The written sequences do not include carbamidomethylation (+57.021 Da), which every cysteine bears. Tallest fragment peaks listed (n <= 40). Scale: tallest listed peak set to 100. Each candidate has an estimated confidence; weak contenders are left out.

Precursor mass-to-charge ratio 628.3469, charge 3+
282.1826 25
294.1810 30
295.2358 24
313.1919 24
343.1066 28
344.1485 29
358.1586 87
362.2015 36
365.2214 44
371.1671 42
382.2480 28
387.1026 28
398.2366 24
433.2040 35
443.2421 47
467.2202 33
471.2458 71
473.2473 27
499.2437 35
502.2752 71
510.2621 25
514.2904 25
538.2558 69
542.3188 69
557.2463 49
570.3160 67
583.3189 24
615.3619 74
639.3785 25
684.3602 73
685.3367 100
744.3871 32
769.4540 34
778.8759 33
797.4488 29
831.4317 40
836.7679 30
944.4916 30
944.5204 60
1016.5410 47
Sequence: unknown

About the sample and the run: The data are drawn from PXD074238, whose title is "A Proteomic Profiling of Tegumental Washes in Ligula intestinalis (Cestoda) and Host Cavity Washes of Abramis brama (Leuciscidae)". The proteins had been digested by trypsin. Acquisition was done on timsTOF Pro.